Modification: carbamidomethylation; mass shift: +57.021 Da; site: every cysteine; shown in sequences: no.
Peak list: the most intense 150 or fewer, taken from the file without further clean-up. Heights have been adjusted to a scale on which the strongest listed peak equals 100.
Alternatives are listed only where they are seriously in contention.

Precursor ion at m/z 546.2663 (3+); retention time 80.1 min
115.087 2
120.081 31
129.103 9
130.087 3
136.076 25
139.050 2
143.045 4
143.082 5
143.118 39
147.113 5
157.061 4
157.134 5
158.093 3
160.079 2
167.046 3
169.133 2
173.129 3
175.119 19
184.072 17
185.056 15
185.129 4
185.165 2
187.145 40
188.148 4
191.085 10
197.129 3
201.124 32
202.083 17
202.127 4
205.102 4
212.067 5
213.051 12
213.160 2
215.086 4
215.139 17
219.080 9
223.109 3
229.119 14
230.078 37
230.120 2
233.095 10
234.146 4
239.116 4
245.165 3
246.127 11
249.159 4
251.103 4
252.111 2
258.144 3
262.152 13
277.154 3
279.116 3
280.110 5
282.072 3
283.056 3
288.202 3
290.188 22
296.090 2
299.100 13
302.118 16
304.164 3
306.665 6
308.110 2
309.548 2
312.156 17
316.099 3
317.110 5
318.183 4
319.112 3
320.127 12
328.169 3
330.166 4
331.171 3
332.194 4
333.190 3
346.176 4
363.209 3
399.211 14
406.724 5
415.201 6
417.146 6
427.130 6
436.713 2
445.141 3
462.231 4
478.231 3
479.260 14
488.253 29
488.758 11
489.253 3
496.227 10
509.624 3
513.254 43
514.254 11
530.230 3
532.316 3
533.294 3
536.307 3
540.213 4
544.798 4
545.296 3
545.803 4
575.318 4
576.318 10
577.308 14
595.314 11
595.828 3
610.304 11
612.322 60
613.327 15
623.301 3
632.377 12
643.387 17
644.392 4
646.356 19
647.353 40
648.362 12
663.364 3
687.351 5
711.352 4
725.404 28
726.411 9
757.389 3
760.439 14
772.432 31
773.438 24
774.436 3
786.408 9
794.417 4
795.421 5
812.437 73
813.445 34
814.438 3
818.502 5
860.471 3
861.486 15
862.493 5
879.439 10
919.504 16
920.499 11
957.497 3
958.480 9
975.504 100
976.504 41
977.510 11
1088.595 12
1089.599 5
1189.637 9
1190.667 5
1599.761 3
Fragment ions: y1 at 175.119, y2 at 262.152, y3 at 399.211, y4 at 513.254, y5 at 612.322, y5^2 at 306.665, y6 at 725.404, y6^2 at 363.209, y7 at 812.437, y7^2 at 406.724, y8 at 975.504, y8^2 at 488.253, y9 at 1088.595, y10 at 1189.637, y10^2 at 595.314, b2 at 230.078, b3 at 317.110, y1-NH3 at 158.093, y4-NH3 at 496.227, y7-NH3 at 795.421, y8-H2O at 957.497, y8-NH3 at 958.480, b2-H2O at 212.067, b2-NH3 at 213.051, b3-H2O at 299.100, a2 at 202.083, internal SI-CO at 173.129, internal IV-CO at 185.165, internal TI-CO at 187.145, internal SM-CO at 191.085, internal TI-H2O at 197.129, internal SI at 201.124, internal MT-CO at 205.102, internal IV at 213.160, internal MT-H2O at 215.086, internal TI at 215.139, internal SM at 219.080, internal YS-CO at 223.109, internal MT at 233.095, internal IY-CO at 249.159, internal YS at 251.103, internal NH at 252.111, internal IY at 277.154, internal SMT-H2O at 302.118, internal SMT at 320.127, immonium Y at 136.076, internal TI-CO+i at 188.148, internal SI+i at 202.127, y8^2+i at 488.758, y4+i at 514.254, y5+i at 613.327, y6+i at 726.411, y7+i at 813.445, y8+i at 976.504, y8+2i at 977.510, y9+i at 1089.599
Likeliest peptide: NDSMTIYSIVNHSR
Estimated probability: 99%
Lower-ranked matches: n/a
Chemical formula: C68H109N21O24S
Calculated mass: 1635.7675 Da
Intensity explained: 56%
Bonds covered: 12 of 13
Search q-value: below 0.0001
Protein: SLAM family member 6 (Slamf6, Q9ET39)
Organism: Mus musculus
Order taken from the database: N1-D2
Likely interfering peptide: DLTIAIESAR, charge 2, m/z 544.80; its peaks: b2 at 229.119, b3 at 330.166, y3 at 333.190, y4 at 462.231, y5 at 575.318, y6 at 646.356

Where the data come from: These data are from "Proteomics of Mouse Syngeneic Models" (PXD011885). The sample was obtained from Mus musculus. Conditions of this sample: strain: A20; tumor type: B cell lymphoma; extract: membrane-enriched fraction. The digestion used trypsin. The fragmentation method was HCD, and the measurements were made on Q Exactive.